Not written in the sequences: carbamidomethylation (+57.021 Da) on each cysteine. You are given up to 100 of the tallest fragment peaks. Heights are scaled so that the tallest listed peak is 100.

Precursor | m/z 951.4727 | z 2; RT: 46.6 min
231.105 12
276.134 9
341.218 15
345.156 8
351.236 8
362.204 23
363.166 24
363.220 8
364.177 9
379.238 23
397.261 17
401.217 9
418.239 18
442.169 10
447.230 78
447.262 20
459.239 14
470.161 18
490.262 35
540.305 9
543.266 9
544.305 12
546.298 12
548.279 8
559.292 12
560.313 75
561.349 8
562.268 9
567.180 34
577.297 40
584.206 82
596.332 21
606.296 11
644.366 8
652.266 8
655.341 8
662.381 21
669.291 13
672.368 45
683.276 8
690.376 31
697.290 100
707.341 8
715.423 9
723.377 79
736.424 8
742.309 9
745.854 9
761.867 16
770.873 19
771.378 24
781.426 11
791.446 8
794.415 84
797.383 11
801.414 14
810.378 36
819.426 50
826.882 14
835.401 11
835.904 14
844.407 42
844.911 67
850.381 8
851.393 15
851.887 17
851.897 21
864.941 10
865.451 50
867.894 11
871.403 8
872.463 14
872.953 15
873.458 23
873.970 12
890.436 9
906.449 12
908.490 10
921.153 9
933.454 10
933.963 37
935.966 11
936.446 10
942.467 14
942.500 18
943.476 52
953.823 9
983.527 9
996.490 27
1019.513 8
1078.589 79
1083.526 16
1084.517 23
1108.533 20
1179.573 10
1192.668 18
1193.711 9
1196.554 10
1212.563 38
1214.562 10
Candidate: AIFQSIETM(ox)AAYISANR
Certainty: 0.90
Runners-up: none
Intensity explained: 19%
Bonds covered: 5 of 16
Explained peaks: y7 = 794.415, y6 = 723.377, y4 = 447.230, y5 = 560.313, y8 = 865.451, b10 = 1108.533, prec-H2O^2+ = 942.467, b11 = 1179.573

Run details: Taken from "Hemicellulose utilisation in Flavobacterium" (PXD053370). In terms of species, the sample is from Flavobacterium sp. F52. Conditions of this sample: material: whole cells; medium: minimal A medium with glucose. Proteolysis: trypsin. Spectra were acquired on Orbitrap Fusion.